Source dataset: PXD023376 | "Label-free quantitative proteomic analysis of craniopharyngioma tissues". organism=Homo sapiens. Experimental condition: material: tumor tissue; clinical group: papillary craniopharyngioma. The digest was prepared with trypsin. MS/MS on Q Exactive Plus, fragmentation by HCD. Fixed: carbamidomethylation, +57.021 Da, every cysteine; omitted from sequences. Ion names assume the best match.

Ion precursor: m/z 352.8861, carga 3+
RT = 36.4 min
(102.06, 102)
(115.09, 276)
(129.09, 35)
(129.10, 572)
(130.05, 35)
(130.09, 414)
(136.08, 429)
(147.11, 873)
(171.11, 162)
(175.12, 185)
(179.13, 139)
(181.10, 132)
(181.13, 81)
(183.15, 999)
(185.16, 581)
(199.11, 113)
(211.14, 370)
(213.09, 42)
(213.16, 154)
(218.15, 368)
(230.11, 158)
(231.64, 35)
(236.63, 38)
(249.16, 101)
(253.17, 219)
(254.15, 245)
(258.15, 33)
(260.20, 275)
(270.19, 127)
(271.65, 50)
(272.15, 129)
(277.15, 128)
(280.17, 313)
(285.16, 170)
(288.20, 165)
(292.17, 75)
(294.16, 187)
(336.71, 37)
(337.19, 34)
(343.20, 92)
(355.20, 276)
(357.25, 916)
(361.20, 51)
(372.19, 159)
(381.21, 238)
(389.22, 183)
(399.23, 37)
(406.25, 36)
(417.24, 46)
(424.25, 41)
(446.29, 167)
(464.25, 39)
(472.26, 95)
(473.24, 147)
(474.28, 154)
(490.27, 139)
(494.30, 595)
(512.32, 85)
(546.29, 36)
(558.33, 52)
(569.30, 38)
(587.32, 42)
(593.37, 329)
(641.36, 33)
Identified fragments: 147.11 = y1, 260.20 = y2, 357.25 = y3, 179.13 = y3++, 292.17 = b2, 389.22 = b3, 490.27 = b4, 587.32 = b5, 294.16 = b5++, 399.23 = b7++, 129.10 = y1-H2O, 130.09 = y1-NH3, 372.19 = b3-NH3, 472.26 = b4-H2O, 473.24 = b4-NH3, 236.63 = b4-H2O++, 285.16 = b5-H2O++, 424.25 = internal KPTP, 136.08 = Imm-Y
Sequence: YKPTPIPIK, 99%
PTMs: none; Elemental formula: C52H85N11O12; Precursor error: -1.4 ppm; Share of listed intensity explained: 39%; From protein: Desmoglein-2 (DSG2, Q14126); Residues: 368-376; Taxon: Homo sapiens; Measured neutral mass: 1055.636 Da